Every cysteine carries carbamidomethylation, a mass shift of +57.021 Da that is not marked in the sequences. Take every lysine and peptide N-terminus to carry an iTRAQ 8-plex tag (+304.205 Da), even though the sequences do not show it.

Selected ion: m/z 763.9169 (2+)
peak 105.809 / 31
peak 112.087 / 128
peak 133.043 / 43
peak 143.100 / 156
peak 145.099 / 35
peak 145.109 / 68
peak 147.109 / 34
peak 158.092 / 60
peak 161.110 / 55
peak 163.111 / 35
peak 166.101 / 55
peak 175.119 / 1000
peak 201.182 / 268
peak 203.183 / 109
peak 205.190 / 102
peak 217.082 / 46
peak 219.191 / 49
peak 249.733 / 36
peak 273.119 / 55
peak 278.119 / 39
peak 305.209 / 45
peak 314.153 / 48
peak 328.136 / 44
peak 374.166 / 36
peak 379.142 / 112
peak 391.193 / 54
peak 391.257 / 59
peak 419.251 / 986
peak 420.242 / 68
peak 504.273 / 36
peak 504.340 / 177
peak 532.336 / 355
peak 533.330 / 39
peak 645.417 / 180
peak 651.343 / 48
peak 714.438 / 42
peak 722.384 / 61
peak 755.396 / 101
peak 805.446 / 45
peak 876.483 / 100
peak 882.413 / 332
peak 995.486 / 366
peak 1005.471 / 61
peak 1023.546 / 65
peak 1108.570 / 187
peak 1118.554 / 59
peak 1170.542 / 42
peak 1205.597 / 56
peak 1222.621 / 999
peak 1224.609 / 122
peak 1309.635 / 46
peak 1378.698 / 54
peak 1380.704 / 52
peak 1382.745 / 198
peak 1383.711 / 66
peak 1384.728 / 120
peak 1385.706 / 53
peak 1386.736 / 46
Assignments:
175.119  y1 +R
391.193  y3 +TD
504.273  y4 +L
651.343  y5 +F
722.384  y6 +A
882.413  y7 +C
995.486  y8 +I
1108.570  y9 +L
419.251  b1 +N
532.336  b2 +L
645.417  b3 +I
805.446  b4 +C
876.483  b5 +A
1023.546  b6 +F
158.092  y1-NH3
273.119  y2-NH3
374.166  y3-NH3
391.257  a1
504.340  a2
755.396  p-NH3^2
217.082  internal TD
379.142  internal CAF
112.087  immonium R-NH3
133.043  immonium C(cam)
305.209  whole tag
Sequence: NLICAFLTDR, probability 99%
Elemental formula: C60[13C]7H111N18[15N]O19S
Precursor mass error: -2.4 ppm
Explained intensity: 59%
Backbone bonds with an ion: 8 of 9
Neutral mass: 1525.819 Da
Residues the ladder does not order: T8-D9

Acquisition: Digestion: trypsin. Instrument = Q Exactive.